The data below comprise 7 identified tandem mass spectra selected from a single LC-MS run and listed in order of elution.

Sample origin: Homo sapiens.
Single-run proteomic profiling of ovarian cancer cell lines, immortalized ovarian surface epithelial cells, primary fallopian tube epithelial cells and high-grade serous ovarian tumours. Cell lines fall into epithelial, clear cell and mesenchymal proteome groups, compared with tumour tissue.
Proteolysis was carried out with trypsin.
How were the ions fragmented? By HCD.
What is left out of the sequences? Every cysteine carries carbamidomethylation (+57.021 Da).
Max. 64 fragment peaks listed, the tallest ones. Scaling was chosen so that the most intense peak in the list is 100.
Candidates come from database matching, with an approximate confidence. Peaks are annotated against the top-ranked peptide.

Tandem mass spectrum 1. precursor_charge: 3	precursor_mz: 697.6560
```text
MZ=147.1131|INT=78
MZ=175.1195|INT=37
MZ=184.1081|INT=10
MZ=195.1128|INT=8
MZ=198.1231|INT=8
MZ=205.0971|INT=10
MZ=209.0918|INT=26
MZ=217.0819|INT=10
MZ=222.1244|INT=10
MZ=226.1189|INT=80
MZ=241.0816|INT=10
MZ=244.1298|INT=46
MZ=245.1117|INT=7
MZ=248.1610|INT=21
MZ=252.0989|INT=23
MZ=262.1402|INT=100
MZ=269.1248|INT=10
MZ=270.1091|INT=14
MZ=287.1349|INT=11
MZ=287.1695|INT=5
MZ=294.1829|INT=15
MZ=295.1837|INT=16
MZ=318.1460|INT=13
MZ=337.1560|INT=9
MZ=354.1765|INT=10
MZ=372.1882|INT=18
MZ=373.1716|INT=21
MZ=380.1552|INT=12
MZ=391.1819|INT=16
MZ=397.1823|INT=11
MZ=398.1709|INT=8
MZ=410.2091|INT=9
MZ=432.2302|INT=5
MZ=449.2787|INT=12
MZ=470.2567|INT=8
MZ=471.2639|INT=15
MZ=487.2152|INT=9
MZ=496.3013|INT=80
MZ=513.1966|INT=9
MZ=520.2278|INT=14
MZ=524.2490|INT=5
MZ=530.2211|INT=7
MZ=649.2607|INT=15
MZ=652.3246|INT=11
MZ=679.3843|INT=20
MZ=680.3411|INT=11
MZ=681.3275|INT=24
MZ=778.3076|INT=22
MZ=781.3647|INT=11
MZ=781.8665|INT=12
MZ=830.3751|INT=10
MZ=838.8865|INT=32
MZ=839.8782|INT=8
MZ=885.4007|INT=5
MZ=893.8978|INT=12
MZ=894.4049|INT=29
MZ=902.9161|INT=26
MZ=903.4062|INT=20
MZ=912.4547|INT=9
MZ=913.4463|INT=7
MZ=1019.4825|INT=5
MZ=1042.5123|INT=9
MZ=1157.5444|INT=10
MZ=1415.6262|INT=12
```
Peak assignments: 147.1131: y1 +K; 262.1402: y2 +D; 391.1819: y3 +E; 520.2278: y4 +E; 649.2607: y5 +E; 778.3076: y6 +E; 1019.4825: y8 +LK; 652.3246: y10²⁺ +QR; 781.3647: y12²⁺ +EE; 838.8865: y13²⁺ +D; 902.9161: y14²⁺ +Q; 287.1349: b2 +(carb)-DK; 530.2211: b4 +QD; 244.1298: y2-H2O; 245.1117: y2-NH3; 373.1716: y3-H2O; 252.0989: y4-NH3²⁺; 830.3751: y13-NH3²⁺; 893.8978: y14-H2O²⁺; 894.4049: y14-NH3²⁺; 269.1248: b2-H2O; 270.1091: b2-NH3; 397.1823: b3-H2O; 398.1709: b3-NH3; 513.1966: b4-NH3; 372.1882: internal KQD; 781.8665: y12²⁺ isotope
Match: (carb)-DKQDEEQRLKEEEEDK - firm, 99%

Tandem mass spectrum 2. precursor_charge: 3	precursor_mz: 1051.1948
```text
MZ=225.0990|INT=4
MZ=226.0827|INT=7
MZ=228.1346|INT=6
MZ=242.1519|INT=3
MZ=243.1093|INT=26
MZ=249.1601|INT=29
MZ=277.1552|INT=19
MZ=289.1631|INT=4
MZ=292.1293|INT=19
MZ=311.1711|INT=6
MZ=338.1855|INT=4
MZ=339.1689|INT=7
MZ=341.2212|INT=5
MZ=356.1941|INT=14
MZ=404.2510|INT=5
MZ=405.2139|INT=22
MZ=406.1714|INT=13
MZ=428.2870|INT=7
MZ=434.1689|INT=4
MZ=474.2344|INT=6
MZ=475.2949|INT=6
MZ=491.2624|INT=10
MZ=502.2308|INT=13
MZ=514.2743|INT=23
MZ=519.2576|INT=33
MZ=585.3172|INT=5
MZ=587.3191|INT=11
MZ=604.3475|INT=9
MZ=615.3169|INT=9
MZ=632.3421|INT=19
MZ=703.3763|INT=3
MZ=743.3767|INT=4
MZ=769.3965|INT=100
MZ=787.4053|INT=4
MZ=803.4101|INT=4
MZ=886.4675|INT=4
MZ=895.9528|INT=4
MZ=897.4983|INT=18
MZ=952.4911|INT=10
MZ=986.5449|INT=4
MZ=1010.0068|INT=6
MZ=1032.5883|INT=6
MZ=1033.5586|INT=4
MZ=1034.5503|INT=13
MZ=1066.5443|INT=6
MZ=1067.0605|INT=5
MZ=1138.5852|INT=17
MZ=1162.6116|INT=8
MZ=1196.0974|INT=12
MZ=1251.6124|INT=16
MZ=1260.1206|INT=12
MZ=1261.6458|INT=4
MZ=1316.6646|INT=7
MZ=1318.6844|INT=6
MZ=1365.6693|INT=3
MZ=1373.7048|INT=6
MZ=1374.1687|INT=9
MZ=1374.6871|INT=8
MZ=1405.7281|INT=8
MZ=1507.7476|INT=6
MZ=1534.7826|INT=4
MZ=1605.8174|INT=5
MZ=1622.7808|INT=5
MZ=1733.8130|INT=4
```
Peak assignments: 289.1631: y3 +GGR; 514.2743: y5 +PQ; 585.3172: y6 +A; 769.3965: y8 +PS; 897.4983: y9 +K; 1034.5503: y10 +H; 1162.6116: y11 +Q; 1405.7281: y14 +SGV; 703.3763: y14²⁺; 1534.7826: y15 +E; 1605.8174: y16 +A; 803.4101: y16²⁺; 895.9528: y18²⁺ +NA; 952.4911: y19²⁺ +L; 1010.0068: y20²⁺ +D; 1066.5443: y21²⁺ +L; 1138.5852: y23²⁺ +GS; 1196.0974: y24²⁺ +D; 1260.1206: y25²⁺ +Q; 1316.6646: y26²⁺ +I; 277.1552: b2 +IY; 405.2139: b3 +Q; 519.2576: b4 +N; 632.3421: b5 +I; 1251.6124: y25-NH3²⁺; 502.2308: b4-NH3; 615.3169: b5-NH3; 743.3767: b6-NH3; 249.1601: a2; 491.2624: a4; 604.3475: a5; 228.1346: internal NI; 242.1519: internal IQ; 243.1093: internal QN; 292.1293: internal YQ; 356.1941: internal QNI; 406.1714: internal YQN
Match: IYQNIQDGSLDLNAAESGVQHKPSAPQGGR with an M+1 precursor - good, 90%

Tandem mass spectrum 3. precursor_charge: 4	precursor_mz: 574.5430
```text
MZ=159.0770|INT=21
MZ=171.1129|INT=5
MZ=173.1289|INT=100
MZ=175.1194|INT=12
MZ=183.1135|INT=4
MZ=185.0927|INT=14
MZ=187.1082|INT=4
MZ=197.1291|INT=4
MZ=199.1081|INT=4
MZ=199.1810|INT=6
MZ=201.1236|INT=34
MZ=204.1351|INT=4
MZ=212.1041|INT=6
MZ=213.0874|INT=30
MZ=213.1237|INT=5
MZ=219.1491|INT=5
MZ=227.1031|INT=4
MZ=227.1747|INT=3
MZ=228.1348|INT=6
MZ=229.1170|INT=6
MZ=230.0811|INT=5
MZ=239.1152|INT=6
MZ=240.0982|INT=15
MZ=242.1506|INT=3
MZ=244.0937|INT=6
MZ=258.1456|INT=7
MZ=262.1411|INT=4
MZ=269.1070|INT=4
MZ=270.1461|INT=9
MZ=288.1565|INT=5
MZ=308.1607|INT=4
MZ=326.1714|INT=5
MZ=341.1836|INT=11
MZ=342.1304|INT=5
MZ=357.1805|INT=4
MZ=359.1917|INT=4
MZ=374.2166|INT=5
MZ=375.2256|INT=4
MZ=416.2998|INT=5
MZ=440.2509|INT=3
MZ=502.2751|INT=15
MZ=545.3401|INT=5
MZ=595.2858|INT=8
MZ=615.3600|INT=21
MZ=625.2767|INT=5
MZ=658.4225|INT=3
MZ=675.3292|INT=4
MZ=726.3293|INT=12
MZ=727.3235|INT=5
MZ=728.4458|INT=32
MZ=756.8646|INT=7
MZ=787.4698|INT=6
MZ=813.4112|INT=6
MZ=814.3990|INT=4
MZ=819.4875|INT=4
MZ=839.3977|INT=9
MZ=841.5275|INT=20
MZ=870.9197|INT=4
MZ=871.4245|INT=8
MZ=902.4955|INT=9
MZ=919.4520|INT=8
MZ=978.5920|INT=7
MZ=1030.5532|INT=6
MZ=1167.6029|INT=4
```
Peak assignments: 416.2998: y3 +RLK; 545.3401: y4 +E; 658.4225: y5 +L; 787.4698: y6 +E; 902.4955: y7 +D; 1030.5532: y8 +Q; 1167.6029: y9 +H; 756.8646: y12²⁺ +GQC; 813.4112: y13²⁺ +I; 870.9197: y14²⁺ +D; 919.4520: y15²⁺ +P; 201.1236: b2 +SL; 288.1565: b3 +S; 359.1917: b4 +A; 183.1135: b2-H2O; 270.1461: b3-H2O; 341.1836: b4-H2O; 440.2509: b5-H2O; 173.1289: a2; 258.1456: internal SAV; 326.1714: internal PDI
Match: SLSAVPDIGQCHQDELERLK - firm, 99%

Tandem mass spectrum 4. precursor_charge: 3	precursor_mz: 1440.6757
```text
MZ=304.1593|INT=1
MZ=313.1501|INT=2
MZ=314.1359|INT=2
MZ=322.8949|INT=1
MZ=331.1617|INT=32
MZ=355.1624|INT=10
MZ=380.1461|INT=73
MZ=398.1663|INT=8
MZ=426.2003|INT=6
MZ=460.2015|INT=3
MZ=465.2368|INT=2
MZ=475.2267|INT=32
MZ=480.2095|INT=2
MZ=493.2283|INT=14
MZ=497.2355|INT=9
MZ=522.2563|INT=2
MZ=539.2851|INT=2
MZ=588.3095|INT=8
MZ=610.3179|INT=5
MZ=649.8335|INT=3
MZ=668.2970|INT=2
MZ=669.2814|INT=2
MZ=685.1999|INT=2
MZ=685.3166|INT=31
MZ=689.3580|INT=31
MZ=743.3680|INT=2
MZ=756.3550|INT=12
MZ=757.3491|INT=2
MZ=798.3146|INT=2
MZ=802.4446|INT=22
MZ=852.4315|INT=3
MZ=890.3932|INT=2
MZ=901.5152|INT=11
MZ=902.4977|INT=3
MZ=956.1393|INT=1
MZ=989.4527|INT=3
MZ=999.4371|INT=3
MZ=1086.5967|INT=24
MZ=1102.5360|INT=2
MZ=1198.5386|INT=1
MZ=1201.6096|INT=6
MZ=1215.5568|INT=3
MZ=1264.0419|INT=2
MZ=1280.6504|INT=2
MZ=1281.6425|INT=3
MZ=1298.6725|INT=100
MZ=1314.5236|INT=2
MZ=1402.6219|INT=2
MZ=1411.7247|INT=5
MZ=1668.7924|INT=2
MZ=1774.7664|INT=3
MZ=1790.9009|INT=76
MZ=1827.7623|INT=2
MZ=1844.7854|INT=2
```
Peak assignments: 304.1593: y2 +ER; 475.2267: y4 +GN; 588.3095: y5 +I; 689.3580: y6 +T; 802.4446: y7 +I; 901.5152: y8 +V; 1086.5967: y10 +GQ; 1201.6096: y11 +D; 1298.6725: y12 +P; 649.8335: y12²⁺; 852.4315: y15²⁺ +YEL; 1790.9009: y16 +S; 1280.6504: y12-H2O; 1281.6425: y12-NH3; 380.1461: internal SYE; 398.1663: internal PDGQ; 493.2283: internal SYEL; 497.2355: internal PDGQV; 610.3179: internal PDGQVI
Match: (ac)-LCYVALDSEQEMAMAASSSSVEKSYELPDGQVITIGNER - good, 90%

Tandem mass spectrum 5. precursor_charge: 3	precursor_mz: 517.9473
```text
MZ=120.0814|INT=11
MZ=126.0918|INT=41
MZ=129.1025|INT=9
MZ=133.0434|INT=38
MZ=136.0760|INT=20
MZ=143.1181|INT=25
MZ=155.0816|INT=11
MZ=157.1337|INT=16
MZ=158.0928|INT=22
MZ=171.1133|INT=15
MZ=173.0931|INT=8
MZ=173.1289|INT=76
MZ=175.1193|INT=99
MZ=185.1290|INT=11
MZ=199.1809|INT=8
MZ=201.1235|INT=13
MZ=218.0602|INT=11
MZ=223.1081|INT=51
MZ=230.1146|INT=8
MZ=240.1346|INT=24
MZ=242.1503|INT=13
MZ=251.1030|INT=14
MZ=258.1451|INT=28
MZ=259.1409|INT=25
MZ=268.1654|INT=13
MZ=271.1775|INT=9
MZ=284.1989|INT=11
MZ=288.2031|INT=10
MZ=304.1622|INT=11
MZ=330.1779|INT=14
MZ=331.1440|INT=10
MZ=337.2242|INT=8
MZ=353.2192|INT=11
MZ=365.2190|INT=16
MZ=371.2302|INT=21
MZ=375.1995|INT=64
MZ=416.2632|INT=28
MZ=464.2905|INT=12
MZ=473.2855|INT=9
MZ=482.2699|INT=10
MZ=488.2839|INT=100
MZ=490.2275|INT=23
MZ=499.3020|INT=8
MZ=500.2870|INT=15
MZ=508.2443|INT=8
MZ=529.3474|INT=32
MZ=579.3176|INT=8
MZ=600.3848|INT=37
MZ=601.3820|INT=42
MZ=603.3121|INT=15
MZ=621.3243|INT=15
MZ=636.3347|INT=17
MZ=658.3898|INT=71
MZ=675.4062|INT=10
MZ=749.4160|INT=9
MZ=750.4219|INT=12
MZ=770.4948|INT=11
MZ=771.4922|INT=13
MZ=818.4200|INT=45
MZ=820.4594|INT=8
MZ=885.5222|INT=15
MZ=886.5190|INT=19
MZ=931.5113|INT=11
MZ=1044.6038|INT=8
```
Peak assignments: 175.1193: y1 +R; 304.1622: y2 +E; 375.1995: y3 +A; 488.2839: y4 +L; 658.3898: y6 +GL; 818.4200: y7 +C; 931.5113: y8 +L; 508.2443: b4; 621.3243: b5 +L; 158.0928: y1-NH3; 490.2275: b4-H2O; 603.3121: b5-H2O; 284.1989: internal GLL; 331.1440: internal LCG; 133.0434: Imm-C(cam); 136.0760: Imm-Y
Match: (ac)-SYSKLLCGLLAER - firm, 99%

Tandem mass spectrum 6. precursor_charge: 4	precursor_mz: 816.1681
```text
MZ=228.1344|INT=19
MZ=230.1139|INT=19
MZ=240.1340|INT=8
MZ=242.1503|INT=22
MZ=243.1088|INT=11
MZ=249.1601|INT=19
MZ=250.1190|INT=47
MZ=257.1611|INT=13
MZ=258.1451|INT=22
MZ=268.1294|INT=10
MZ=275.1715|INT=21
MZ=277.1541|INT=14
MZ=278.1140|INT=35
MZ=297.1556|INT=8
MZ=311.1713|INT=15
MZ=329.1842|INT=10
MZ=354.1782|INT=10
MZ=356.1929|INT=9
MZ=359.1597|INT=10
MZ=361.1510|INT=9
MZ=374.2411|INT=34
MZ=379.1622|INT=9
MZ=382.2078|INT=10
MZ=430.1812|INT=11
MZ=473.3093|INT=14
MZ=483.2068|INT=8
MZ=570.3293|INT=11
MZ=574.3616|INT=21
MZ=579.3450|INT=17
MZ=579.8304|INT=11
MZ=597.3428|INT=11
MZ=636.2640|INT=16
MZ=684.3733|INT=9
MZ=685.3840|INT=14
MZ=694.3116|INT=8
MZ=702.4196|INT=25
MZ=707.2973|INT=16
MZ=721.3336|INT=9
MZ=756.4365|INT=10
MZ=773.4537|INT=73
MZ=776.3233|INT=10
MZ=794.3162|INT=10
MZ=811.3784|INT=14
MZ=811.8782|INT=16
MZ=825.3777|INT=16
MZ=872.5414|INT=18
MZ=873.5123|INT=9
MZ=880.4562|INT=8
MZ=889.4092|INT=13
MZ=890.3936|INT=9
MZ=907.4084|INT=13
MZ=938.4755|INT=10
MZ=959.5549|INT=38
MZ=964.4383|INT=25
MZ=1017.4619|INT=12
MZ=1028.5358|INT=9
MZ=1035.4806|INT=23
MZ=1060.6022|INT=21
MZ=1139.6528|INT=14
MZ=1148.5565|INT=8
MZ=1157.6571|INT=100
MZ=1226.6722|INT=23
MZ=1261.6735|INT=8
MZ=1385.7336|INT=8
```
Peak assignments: 275.1715: y2 +QK; 374.2411: y3 +V; 473.3093: y4 +V; 574.3616: y5 +T; 702.4196: y6 +Q; 773.4537: y7 +A; 959.5549: y9 +SV; 1060.6022: y10 +T; 1157.6571: y11 +P; 278.1140: b2 +NY; 379.1622: b3 +T; 636.2640: b5 +QE; 707.2973: b6 +A; 907.4084: b8 +SL; 964.4383: b9 +G; 1035.4806: b10 +A; 1148.5565: b11 +L; 257.1611: y2-H2O; 258.1451: y2-NH3; 685.3840: y6-NH3; 1139.6528: y11-H2O; 570.3293: y11-H2O²⁺; 684.3733: y13-H2O²⁺; 361.1510: b3-H2O; 776.3233: b7-H2O; 889.4092: b8-H2O; 890.3936: b8-NH3; 1017.4619: b10-H2O; 250.1190: a2; 228.1344: internal NL; 230.1139: internal TQ; 242.1503: internal LQ; 243.1088: internal QN; 311.1713: internal NLT-H2O; 329.1842: internal NLT; 356.1929: internal LQN; 359.1597: internal TQE
Match: NYTQEASLGALQNLTAGSGPMPTSVAQTVVQK - firm, 99%

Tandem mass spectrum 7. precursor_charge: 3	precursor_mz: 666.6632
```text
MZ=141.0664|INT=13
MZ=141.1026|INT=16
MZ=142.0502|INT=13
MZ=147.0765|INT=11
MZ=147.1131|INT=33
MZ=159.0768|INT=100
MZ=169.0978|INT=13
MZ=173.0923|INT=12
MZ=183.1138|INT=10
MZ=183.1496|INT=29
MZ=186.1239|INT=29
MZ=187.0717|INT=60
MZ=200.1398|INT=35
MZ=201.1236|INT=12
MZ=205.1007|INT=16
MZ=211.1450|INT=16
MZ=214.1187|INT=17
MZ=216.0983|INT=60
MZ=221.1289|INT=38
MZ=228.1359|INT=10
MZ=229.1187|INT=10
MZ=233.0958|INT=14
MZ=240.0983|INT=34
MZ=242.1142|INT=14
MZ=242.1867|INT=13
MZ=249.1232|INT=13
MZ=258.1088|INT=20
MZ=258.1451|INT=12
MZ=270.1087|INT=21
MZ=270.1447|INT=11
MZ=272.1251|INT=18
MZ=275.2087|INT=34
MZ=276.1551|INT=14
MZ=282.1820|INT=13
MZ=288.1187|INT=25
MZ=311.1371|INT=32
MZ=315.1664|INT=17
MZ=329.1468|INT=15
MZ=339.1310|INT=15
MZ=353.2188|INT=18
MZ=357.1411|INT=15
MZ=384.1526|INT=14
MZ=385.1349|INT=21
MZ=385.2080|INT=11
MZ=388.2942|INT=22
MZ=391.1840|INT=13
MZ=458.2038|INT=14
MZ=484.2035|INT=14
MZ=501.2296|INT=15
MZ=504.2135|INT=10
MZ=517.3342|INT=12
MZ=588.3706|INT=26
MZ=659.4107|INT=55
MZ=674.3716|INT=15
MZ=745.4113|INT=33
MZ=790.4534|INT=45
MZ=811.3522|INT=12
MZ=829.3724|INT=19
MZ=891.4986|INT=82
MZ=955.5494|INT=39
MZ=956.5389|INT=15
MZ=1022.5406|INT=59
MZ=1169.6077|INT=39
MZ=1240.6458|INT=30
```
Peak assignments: 147.1131: y1 +K; 275.2087: y2 +K; 388.2942: y3 +I; 517.3342: y4 +E; 588.3706: y5 +A; 659.4107: y6 +A; 790.4534: y7 +M; 891.4986: y8 +T; 1022.5406: y9 +M; 1169.6077: y10 +F; 1240.6458: y11 +A; 187.0717: b2 +N(deam)A; 288.1187: b3 +T; 501.2296: b5 +NV; 829.3724: b8 +EQA; 270.1087: b3-H2O; 384.1526: b4-H2O; 385.1349: b4-NH3; 484.2035: b5-NH3; 811.3522: b8-H2O; 159.0768: a2; 173.0923: internal AT; 186.1239: internal NV-CO; 201.1236: internal VE-CO; 205.1007: internal MT-CO; 214.1187: internal NV; 216.0983: internal TN; 229.1187: internal VE; 233.0958: internal MT; 240.0983: internal EQ-H2O; 242.1867: internal IK; 258.1088: internal EQ; 272.1251: internal AAE; 311.1371: internal EQA-H2O; 315.1664: internal TNV; 329.1468: internal EQA; 385.2080: internal AAEI
Match: N(deam)ATNVEQAFMTMAAEIKK - firm, 99%